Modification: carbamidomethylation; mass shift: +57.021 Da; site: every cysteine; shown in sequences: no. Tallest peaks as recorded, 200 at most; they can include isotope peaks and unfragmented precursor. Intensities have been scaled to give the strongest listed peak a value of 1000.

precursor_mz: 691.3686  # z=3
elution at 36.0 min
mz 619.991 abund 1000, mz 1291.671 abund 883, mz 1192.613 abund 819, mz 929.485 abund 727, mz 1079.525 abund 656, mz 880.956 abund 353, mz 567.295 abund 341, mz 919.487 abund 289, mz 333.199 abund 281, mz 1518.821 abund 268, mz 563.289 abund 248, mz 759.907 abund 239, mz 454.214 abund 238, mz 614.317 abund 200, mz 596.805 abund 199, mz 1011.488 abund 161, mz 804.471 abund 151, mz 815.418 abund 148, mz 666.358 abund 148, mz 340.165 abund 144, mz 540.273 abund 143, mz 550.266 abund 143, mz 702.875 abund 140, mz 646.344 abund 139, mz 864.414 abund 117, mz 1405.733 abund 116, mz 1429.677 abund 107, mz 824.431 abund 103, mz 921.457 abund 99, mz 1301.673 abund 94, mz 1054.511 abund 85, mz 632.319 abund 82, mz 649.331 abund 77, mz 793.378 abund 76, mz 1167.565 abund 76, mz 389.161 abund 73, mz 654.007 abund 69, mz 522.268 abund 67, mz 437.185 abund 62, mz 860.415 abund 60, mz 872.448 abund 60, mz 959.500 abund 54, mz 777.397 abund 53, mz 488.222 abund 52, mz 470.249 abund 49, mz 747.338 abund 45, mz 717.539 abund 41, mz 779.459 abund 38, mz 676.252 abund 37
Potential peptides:
#1 ITPNQNIVLCDIKTEWK - 0.99
Mods: only the fixed ones; Matched intensity: 75%; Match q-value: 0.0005; Observed mass: 2071.084 Da; Stretches of unproven order: I1-T2, N4-Q5, I12-K13, T14-E15, W16-K17
Peak annotations:
333.199: y2
340.165: int(PNQ)
488.222: int(VLCD)
540.273: y8^2
563.289: y4
567.295: int(PNQNI)
596.805: y9^2
619.991: y15^3
646.344: y10^2
666.358: int(PNQNIV)
702.875: y11^2
759.907: y12^2
804.471: y6
815.418: y13-NH3^2
872.448: y14-NH3^2
880.956: y14^2
919.487: y7
929.485: y15^2
1079.525: y8
1192.613: y9
1291.671: y10
1518.821: y12

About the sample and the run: Organism(s): Arabidopsis thaliana. The sample: strain: Col-0; time: 2.5 weeks growth; medium: soil, 16 hour photoperiod. enzyme=trypsin. Source instrument: Q Exactive.